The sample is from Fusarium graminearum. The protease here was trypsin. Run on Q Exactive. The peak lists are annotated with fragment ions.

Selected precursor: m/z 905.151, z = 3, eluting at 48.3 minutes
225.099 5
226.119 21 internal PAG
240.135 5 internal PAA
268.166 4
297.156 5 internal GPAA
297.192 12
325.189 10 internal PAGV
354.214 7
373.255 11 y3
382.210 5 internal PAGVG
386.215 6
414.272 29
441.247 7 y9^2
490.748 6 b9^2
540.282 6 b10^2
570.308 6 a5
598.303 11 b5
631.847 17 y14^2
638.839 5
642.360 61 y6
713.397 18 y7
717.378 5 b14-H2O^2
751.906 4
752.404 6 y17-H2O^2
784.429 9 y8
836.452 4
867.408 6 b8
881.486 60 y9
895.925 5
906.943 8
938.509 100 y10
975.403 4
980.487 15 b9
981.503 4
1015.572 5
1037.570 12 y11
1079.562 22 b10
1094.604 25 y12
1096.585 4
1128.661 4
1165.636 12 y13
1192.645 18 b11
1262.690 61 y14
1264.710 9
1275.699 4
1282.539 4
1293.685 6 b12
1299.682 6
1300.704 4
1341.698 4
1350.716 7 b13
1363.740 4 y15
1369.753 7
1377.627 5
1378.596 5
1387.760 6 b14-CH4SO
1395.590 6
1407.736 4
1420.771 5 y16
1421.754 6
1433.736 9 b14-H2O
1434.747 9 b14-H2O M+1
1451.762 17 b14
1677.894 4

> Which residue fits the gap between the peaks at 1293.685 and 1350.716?
The residue mass of glycine (G) is 57.021, which matches the gap of 57.031.

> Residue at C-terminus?
The residue is arginine (R).

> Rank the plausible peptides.
VM(ox)TLHPGDIVLTGTPAGVGPAAPGDVVR 0.99

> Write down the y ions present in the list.
y3, y6, y7, y8, y9, y10, y11, y12, y13, y14, y15 and y16.